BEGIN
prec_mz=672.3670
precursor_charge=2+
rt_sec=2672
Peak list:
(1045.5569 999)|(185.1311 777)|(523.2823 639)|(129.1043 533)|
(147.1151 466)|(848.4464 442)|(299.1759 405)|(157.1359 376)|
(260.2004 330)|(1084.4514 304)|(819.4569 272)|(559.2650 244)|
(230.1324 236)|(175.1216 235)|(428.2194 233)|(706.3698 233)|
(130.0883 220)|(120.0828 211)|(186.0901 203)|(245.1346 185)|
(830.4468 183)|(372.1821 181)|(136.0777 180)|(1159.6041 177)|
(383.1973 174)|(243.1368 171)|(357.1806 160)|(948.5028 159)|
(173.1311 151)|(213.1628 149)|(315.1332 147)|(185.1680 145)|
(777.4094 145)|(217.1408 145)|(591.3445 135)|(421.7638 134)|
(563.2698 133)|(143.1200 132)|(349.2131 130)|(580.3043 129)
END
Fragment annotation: 147.1151 y1 +K | 349.2131 y3 +TT | 591.3445 y5 +EL | 706.3698 y6 +D | 819.4569 y7 +L | 948.5028 y8 +E | 1045.5569 y9 +P | 523.2823 y9²⁺ | 1159.6041 y10 +N | 580.3043 y10²⁺ | 185.1311 b2 +IA | 299.1759 b3 +N | 129.1043 y1-H2O | 130.0883 y1-NH3 | 157.1359 a2 | 186.0901 int. AN | 243.1368 int. EL
Interpretation: IANPELDELTTK
Estimated confidence: high, 99%
Modifications: none; Chemical formula: C58H98N14O22; Monoisotopic mass: 1342.6980 Da; Intensity explained: 57%; Backbone bonds with an ion: 8 of 11; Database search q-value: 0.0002; Observed mass: 1342.719 Da

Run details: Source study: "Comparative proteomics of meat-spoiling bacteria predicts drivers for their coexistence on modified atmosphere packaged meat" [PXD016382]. Sample details: material: bacterial cells; medium: meat simulation medium; time: exponential growth phase. Enzyme used for proteolysis: trypsin. Note that the data were acquired on Q Exactive HF-X with HCD fragmentation.